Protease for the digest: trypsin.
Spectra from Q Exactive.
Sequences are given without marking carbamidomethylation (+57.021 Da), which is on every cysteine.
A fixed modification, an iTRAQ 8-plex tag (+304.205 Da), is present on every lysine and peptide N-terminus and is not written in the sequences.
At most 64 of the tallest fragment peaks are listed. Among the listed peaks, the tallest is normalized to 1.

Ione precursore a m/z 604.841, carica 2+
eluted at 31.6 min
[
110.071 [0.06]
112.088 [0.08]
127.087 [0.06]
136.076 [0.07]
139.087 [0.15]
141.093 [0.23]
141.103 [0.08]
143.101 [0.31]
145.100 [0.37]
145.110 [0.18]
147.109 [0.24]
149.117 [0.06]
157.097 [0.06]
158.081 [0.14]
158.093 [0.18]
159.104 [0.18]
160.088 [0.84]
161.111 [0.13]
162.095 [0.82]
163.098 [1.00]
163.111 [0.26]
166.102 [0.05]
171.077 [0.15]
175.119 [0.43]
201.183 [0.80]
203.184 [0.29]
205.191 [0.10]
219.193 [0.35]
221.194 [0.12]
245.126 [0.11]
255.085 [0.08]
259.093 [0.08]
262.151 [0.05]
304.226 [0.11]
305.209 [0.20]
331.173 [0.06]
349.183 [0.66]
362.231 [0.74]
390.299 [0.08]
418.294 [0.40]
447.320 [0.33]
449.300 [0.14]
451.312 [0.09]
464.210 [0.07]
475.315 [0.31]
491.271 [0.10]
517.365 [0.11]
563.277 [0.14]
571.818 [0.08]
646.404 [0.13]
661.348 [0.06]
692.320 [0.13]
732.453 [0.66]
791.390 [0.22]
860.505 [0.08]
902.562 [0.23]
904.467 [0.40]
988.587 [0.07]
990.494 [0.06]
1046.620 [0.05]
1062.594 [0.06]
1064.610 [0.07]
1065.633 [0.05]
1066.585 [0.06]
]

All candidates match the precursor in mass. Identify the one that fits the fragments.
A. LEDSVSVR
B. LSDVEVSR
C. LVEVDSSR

Candidate C: LVEVDSSR. b and y ion matches: 3 for A, 4 for B and 11 for C.

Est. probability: 99%
Explained peaks: 112.088 immonium R-NH3, 158.093 y1-NH3, 175.119 y1, 245.126 y2-NH3, 262.151 y2, 331.173 y3-H2O, 349.183 y3, 390.299 a1, 418.294 b1, 464.210 y4, 517.365 b2, 563.277 y5, 646.404 b3, 692.320 y6, 791.390 y7, 860.505 b5